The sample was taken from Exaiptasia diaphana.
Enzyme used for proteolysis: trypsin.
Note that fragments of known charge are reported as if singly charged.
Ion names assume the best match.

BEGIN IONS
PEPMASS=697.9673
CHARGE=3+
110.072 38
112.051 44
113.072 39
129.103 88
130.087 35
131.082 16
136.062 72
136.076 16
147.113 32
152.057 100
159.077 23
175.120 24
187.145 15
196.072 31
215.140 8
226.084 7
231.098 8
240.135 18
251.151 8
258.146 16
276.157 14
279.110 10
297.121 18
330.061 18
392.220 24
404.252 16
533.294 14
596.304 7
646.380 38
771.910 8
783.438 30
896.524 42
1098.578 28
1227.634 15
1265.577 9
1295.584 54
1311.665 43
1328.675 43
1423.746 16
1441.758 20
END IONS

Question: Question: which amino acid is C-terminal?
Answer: Lysine, symbol K.

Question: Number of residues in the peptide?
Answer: Peptide length = 18 residues.

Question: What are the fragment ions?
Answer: y1-18 at 129.10; y11 at 1328.68; y7 at 896.52; y5 at 646.38; imm. H at 110.07; y1-17 at 130.09; y1 at 147.11; y6 at 783.44; y9 at 1098.58; y6(2+) at 392.22; b2 at 159.08; y12 at 1441.76; y12-18 at 1423.75; y3 at 404.25; a2 at 131.08; y2-18 at 258.15; y10 at 1227.63; TL-28 internal at 187.15; y2 at 276.16; y4 at 533.29; y13(2+) at 771.91; TL internal at 215.14; IH internal at 251.15; TE internal at 231.10

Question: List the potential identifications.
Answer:
* ASS(ph)S(ph)GTLTESDIHLEKEK (confidence 85%)
* AS(ph)S(ph)SGTLTESDIHLEKEK (confidence 5%)
* AS(ph)SS(ph)GTLTESDIHLEKEK (confidence 5%)
Positional isomers that this scan does not fully resolve.

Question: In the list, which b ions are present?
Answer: b2.